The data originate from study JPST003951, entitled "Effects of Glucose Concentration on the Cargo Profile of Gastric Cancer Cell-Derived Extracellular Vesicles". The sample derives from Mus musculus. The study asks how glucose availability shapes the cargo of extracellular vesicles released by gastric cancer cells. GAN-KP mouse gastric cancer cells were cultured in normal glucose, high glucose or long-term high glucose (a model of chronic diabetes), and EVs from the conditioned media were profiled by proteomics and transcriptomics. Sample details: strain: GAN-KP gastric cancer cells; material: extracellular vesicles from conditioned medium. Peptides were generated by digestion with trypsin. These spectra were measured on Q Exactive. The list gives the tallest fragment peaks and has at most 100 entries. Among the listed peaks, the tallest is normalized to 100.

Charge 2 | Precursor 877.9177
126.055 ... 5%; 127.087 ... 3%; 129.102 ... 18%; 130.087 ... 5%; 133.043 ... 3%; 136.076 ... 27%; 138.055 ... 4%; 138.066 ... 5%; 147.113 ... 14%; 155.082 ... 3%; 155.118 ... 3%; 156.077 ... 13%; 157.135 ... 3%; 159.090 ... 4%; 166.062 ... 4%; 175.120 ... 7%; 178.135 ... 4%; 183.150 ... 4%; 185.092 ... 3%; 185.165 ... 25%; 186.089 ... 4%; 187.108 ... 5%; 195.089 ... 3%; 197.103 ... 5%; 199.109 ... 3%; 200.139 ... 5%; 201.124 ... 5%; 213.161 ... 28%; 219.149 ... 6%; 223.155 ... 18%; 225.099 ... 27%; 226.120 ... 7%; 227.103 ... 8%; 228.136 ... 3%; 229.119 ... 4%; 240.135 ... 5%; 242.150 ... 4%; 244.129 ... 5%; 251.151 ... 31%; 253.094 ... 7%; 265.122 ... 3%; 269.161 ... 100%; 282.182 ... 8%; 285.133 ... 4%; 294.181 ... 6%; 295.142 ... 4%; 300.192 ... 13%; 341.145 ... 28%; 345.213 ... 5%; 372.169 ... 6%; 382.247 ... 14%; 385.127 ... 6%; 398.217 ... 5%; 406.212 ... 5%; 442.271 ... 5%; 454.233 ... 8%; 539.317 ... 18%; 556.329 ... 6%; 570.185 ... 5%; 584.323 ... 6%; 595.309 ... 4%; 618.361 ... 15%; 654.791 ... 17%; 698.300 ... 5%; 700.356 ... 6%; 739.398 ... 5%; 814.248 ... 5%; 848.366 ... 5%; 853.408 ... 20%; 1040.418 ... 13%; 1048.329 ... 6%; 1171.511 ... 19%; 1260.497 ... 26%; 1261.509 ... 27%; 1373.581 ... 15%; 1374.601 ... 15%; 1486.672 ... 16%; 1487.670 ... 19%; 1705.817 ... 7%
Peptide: LVSFHDDSDEDLLHI, probability 0.99
Mods: none
Elemental formula: C77H115N19O28
Calculated mass: 1753.8159 Da
Precursor error: +2.8 ppm
Bonds covered: 8 of 14
From protein: Cation-independent mannose-6-phosphate receptor (Igf2r, Q07113)
Residues: 2469-2483
Protein's organism: Mus musculus
Peak assignments:
269.161	y2
251.151	y2-H2O
213.161	b2
1261.509	b11 13C
1260.497	b11
185.165	a2
1171.511	y10
1487.670	b13 13C
654.791	y11++
1486.672	b13
1373.581	b12
382.247	y3
300.192	b3
282.182	b3-H2O
584.323	b5
372.169	internal SFH
556.329	a5
739.398	y6